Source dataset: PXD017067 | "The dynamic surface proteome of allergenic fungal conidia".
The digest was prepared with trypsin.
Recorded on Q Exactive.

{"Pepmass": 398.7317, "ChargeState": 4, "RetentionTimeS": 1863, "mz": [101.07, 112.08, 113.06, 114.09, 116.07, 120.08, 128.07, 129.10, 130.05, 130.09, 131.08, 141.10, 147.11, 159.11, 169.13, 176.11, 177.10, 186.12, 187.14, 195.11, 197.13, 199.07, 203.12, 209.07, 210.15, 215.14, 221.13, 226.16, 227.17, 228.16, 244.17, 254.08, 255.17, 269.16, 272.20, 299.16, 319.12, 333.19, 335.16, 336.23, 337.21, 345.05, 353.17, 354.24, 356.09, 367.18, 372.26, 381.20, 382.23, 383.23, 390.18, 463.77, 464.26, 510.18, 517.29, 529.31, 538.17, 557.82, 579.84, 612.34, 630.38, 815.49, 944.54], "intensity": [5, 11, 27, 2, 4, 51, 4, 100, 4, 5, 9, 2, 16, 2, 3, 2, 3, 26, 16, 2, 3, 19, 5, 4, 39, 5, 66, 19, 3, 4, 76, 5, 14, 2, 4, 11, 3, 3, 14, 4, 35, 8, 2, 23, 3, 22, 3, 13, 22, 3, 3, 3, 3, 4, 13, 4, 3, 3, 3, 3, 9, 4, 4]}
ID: TFGKTIEGKLSSVPK (confidence 0.99)
Mods: none
Elemental formula: C72H122N18O22
Precursor error: -0.3 ppm
Explained intensity: 48%
Bond coverage: 8 of 14
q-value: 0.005
Annotation:
- imm. F, 120.08
- y1-H2O+, 129.10
- y1-NH3+, 130.09
- y1+, 147.11
- a2+, 221.13
- y2-H2O+, 226.16
- y2+, 244.17
- int(FGK), 333.19
- y9-H2O++, 463.77
- y9-NH3++, 464.26
- y5+, 517.29
- y10++, 529.31
- y11++, 579.84
- y6+, 630.38
- y8+, 815.49
- y9+, 944.54